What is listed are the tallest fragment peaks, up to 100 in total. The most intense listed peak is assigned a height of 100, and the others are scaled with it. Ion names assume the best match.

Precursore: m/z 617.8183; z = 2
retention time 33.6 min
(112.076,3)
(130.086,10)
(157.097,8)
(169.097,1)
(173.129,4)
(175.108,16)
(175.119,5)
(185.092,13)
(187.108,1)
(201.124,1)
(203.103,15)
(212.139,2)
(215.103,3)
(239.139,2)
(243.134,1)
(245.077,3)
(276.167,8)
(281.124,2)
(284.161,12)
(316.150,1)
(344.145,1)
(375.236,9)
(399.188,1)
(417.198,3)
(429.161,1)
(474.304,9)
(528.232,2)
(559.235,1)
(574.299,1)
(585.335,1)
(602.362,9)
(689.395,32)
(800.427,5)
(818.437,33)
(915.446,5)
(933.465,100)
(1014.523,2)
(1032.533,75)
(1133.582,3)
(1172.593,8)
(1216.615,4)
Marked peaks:
175.119 y(1)
276.167 y(2)
375.236 y(3)
474.304 y(4)
602.362 y(5)
689.395 y(6)
818.437 y(7)
933.465 y(8)
1032.533 y(9)
1133.582 y(10)
203.103 b(2)
417.198 b(4)
585.335 y(5)-NH3
800.427 y(7)-H2O
915.446 y(8)-H2O
1014.523 y(9)-H2O
185.092 b(2)-H2O
284.161 b(3)-H2O
399.188 b(4)-H2O
528.232 b(5)-H2O
175.108 a(2)
173.129 internal TV-CO
187.108 internal VD-CO
201.124 internal TV
215.103 internal VD
245.077 internal DE
316.150 internal TVD
344.145 internal VDE
Putative peptide: TTVDESQVVTR
P(correct): 99%
Other possibilities: none found
Mods: none | Elemental formula: C50H87N15O21 | Precursor error: +1.6 ppm | Matched intensity: 90% | Bond coverage: 10 of 10 | From protein: Ubiquitin carboxyl-terminal hydrolase 19 (USP19, O94966) | Taxon: Homo sapiens

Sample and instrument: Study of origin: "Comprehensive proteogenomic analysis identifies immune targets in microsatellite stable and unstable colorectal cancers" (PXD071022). The sample material stems from Homo sapiens. Sample details: material: primary tumor tissue (colon); clinical group: colorectal adenocarcinoma; extract: HLA class I peptides (W6/32 immunoprecipitation). Protease digestion: not performed. Measurements were performed with Orbitrap Ascend as the instrument.